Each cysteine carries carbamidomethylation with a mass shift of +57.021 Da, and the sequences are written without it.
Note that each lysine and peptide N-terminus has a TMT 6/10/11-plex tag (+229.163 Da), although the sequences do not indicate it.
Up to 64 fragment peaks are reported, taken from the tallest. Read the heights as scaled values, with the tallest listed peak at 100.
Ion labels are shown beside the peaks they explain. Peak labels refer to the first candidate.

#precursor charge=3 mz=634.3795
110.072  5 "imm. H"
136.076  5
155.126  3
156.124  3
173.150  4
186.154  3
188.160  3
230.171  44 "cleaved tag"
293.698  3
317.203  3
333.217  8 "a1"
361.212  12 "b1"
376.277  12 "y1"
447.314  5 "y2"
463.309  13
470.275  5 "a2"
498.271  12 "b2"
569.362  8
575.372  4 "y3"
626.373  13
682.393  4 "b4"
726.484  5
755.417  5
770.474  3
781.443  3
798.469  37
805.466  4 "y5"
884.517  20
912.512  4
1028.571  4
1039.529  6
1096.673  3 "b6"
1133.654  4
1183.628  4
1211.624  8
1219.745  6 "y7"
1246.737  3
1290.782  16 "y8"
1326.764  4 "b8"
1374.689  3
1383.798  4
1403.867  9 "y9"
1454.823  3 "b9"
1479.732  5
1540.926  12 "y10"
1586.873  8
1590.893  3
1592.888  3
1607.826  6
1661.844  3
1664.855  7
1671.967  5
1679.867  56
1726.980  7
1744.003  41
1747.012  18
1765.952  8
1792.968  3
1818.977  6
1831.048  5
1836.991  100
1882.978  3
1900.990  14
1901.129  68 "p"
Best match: MHLAGKTEQAK
Reliability: 99%
Other candidates: none in contention
PTMs: only the fixed ones
Theoretical neutral mass: 1900.1173 Da
Precursor error: -0.3 ppm
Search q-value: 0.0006
From protein: 28 kDa heat- and acid-stable phosphoprotein (PDAP1, Q13442)
Neutral mass: 1900.117 Da
Residues whose order the peaks leave open: G5-K6, T7-E8

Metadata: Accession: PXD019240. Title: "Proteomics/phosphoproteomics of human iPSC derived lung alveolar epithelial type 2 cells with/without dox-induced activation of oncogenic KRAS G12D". Sample source (organism): Homo sapiens. Recorded for this sample: strain: iPSC line with NKX2-1 GFP and SFTPC tdTomato reporters; material: iPSC-derived alveolar epithelial type 2 cells; genotype: doxycycline-inducible KRAS G12D in AAVS1; extract: whole proteome; tmt mix: doxycycline vs vehicle. Digestion: trypsin. The mass spectrometer used for acquisition was Q Exactive HF-X. Note that fragments of known charge are reported as if singly charged.